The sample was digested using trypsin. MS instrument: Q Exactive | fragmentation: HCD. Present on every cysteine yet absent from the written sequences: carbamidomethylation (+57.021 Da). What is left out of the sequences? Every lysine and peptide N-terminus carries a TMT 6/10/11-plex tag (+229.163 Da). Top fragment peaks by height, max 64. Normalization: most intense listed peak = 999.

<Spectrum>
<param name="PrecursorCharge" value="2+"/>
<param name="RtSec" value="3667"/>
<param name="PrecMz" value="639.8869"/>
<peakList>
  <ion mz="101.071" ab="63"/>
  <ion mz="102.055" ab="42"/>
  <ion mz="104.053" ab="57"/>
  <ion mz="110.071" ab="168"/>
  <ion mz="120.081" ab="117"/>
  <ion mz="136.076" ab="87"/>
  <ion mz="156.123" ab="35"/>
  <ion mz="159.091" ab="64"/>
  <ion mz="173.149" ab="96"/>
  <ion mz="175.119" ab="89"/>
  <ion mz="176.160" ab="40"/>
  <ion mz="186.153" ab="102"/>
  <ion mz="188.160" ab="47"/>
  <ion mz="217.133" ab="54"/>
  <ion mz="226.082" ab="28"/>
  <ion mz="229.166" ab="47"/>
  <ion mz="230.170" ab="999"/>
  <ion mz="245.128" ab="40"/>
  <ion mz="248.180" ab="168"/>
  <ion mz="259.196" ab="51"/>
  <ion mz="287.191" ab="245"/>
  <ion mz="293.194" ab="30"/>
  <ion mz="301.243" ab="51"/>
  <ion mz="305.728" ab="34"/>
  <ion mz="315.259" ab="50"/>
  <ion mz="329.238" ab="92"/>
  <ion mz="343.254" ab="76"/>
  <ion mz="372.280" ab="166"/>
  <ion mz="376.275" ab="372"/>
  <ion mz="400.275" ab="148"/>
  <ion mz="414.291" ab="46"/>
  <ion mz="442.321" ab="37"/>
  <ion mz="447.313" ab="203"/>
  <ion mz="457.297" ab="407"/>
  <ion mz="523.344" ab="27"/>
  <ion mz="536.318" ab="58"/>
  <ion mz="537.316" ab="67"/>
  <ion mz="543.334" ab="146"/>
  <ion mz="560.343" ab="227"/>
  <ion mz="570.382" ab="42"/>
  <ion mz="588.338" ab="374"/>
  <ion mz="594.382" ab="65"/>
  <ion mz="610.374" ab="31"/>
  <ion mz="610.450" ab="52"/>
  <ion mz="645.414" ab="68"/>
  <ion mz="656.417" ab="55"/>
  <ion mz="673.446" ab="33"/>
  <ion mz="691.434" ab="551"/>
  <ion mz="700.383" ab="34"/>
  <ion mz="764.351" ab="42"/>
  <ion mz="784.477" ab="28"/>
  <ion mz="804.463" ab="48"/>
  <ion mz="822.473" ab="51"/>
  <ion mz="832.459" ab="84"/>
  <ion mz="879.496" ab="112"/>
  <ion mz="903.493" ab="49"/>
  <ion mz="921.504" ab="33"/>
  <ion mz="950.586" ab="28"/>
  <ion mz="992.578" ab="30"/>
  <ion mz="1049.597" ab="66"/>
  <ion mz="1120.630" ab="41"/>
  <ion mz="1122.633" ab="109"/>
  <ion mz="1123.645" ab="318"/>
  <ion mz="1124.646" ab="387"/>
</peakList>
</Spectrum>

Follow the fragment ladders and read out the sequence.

Precursor: m/z 639.8869; charge: 2+; neutral mass: 1277.759 Da.

y fragments, read from the C-terminus, starting with one water and one proton (19.018):
y1 376.275: +357.257 = K(+229.16)
y2 447.313: +71.038 = A
y3 594.382: +147.069 = F
y4 691.434: +97.052 = P
y5 822.473: +131.039 = M
y6 879.496: +57.023 = G
y7 992.578: +113.082 = L/I
From the end of the y ladder to the whole peptide (MH+): 286.19 = G with the terminal +229.16

b ladder, starting at 1.007 for a proton, read from the N-terminus:
b1 287.191: +286.184 = G with the terminal +229.16
b2 400.275: +113.084 = L/I
b3 457.297: +57.022 = G
b4 588.338: +131.041 = M
b6 832.459: +244.121 = possibly F + P, or L/I + M (order not shown)
b7 903.493: +71.034 = A
Remainder from the last b ion to MH+ minus water: 357.26 = K(+229.16)

Matched peptide: GLGMPFAK. Calculated mass: 1277.757 Da. These steps cannot tell L from I.

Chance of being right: 99%
Ions assigned: 104.05 immonium M, 120.08 immonium F, 217.13 int PF-28, 230.17 intact tag, 245.13 int PF, 259.20 a1, 287.19 b1, 372.28 a2, 376.28 y1, 400.28 b2, 447.31 y2, 457.30 b3, 560.34 a4, 588.34 b4, 594.38 y3, 691.43 y4, 804.46 a6, 822.47 y5, 832.46 b6, 879.50 y6, 903.49 b7, 992.58 y7